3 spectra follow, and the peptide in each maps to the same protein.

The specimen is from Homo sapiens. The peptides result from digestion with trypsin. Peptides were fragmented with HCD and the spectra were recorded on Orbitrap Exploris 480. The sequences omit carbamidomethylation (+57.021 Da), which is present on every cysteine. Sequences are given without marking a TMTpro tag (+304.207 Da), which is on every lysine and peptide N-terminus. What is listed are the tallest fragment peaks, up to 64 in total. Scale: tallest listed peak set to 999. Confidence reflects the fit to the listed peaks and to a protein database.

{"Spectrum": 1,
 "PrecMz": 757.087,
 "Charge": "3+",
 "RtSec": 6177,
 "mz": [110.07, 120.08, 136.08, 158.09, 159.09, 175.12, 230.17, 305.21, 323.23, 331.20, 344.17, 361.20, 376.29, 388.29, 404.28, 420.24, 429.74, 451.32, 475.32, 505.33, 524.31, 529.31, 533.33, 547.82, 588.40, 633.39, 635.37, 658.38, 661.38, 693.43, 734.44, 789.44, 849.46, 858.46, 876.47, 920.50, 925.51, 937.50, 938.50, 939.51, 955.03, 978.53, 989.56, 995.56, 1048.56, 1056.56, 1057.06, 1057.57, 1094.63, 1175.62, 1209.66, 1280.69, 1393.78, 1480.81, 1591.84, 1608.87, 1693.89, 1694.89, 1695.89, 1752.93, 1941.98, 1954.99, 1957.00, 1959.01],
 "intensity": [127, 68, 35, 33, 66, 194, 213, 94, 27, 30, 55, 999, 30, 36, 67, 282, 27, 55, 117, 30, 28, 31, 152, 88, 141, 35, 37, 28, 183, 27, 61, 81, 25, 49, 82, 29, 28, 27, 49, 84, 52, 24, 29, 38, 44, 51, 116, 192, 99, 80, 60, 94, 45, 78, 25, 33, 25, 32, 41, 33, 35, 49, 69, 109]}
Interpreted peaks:
* 158.09 = y1-NH3
* 159.09 = Imm-W
* 175.12 = y1
* 305.21 = whole tag
* 344.17 = y2-NH3
* 361.20 = y2
* 420.24 = b1
* 505.33 = a2
* 533.33 = b2
* 547.82 = y6++
* 633.39 = a3
* 635.37 = SKD internal
* 661.38 = b3
* 734.44 = DVSK internal
* 789.44 = b4
* 858.46 = b5-H2O
* 876.47 = b5
* 925.51 = y13++
* 955.03 = b12++
* 978.53 = y5-NH3
* 989.56 = b6
* 995.56 = y5
* 1094.63 = y6
* 1175.62 = b8
* 1209.66 = y7
* 1280.69 = y8
* 1393.78 = y9
* 1480.81 = y10
* 1591.84 = y11-NH3
* 1608.87 = y11
ID: DIQQSLADVSKDWR (confident, 99%)

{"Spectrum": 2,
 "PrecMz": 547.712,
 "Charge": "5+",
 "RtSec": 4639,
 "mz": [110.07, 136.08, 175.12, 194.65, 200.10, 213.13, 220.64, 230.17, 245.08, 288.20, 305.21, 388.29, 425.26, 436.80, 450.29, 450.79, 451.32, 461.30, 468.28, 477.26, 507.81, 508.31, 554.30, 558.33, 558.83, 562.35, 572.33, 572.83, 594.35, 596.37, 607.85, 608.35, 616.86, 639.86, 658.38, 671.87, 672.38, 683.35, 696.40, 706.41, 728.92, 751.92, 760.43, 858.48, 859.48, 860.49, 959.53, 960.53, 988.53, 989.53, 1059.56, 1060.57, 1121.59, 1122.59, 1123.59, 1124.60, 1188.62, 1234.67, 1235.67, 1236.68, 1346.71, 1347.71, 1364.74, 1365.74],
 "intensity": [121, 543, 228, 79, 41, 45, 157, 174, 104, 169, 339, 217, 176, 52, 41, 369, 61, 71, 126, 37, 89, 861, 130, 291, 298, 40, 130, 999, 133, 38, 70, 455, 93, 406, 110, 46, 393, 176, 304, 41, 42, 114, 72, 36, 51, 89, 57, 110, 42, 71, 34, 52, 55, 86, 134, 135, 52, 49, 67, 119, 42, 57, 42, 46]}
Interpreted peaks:
* 110.07 = Imm-H
* 136.08 = Imm-Y
* 175.12 = y1
* 200.10 = AQ internal
* 213.13 = y3++
* 245.08 = DE internal
* 288.20 = y2
* 305.21 = whole tag
* 425.26 = y3
* 450.79 = b2++
* 468.28 = b1
* 508.31 = b3++
* 554.30 = y4
* 558.33 = y6++
* 558.83 = y6++ isotope
* 562.35 = KE internal
* 572.83 = b4++
* 596.37 = YK internal
* 608.35 = b5++
* 639.86 = y7++
* 672.38 = b6++
* 683.35 = y5
* 696.40 = y8++
* 728.92 = b7++
* 751.92 = y9-NH3++
* 760.43 = y9++
ID: YKDEAQLYKEEHLR (confident, 99%)

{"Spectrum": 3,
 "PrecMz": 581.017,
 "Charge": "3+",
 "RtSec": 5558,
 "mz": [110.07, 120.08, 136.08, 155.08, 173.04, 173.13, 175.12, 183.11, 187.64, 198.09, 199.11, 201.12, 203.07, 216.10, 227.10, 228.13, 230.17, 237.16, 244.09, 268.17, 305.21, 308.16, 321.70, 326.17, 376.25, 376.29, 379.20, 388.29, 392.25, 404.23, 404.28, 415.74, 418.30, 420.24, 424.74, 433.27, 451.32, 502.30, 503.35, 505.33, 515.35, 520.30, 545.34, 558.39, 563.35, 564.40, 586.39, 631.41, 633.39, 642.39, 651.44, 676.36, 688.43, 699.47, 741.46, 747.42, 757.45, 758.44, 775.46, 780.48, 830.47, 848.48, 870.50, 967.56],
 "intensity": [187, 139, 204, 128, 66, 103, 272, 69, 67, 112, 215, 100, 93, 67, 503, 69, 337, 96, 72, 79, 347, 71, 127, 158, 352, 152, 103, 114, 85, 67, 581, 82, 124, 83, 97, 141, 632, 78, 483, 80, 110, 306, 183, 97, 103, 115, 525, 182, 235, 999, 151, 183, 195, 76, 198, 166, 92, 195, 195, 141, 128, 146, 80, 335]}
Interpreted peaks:
* 305.21 = whole tag
* 433.27 = b1
* 451.32 = y1
* 502.30 = b2-H2O
* 520.30 = b2
* 564.40 = y2
* 633.39 = b3
* 651.44 = y3
* 747.42 = b4
* 780.48 = y4
* 830.47 = b5-H2O
* 848.48 = b5
ID: QSINTIESLK (confident, 99%)

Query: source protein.
Exocyst complex component 3 (EXOC3, O60645).

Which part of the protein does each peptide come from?
DIQQSLADVSKDWR (74-87), QSINTIESLK (88-97), YKDEAQLYKEEHLR (465-478).

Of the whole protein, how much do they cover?
In residues: 38 of 745, or 5%.